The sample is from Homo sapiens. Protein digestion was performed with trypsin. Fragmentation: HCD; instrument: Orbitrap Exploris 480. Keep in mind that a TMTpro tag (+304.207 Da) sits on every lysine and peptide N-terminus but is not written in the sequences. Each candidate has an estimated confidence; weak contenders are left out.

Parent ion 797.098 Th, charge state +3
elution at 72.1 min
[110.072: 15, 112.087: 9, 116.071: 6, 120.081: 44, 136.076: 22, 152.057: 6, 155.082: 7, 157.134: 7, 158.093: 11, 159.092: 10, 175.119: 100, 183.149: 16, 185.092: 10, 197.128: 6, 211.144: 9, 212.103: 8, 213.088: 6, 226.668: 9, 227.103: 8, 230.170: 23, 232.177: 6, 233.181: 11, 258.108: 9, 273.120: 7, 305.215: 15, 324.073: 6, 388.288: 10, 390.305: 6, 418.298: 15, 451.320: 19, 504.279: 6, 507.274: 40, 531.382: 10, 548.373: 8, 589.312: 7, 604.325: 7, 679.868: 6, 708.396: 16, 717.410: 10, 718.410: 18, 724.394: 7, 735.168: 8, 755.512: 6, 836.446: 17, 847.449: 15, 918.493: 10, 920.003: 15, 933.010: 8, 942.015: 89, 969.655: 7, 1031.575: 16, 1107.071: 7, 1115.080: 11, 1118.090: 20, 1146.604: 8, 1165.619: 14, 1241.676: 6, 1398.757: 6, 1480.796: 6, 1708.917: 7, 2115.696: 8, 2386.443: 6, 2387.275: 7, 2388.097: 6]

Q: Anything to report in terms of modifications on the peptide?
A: No, nothing to report.

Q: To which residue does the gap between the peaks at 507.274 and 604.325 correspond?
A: Gap: 97.051 | Match: proline (P) | Residue mass: 97.053

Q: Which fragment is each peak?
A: imm(R-NH3) (112.087), y1-NH3 (158.093), y1 (175.119), internal PI-CO (183.149), internal DP-CO (185.092), internal PI (211.144), internal DP (213.088), internal QE (258.108), y2-NH3 (273.120), intact tag (305.215), y4 (504.279), b2 (507.274), b3 (604.325), b9++ (679.868), y12++ (708.396), b4 (717.410), y6 (718.410), b12++ (836.446), y7 (847.449), y8 (918.493), y16-H2O++ (933.010), y16++ (942.015), y9 (1031.575), y10 (1146.604), y12-NH3 (1398.757)

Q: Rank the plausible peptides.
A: SDPIQEIRDLAEITTLDR (high)

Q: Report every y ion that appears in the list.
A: y1, y4, y6, y7, y8, y9, y10, y12 and y16.

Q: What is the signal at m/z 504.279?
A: The peak at m/z 504.279 comes from y4, that is, the last 4 residues (TLDR), charge 1+.

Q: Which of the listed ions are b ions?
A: b2, b3, b4, b9 and b12.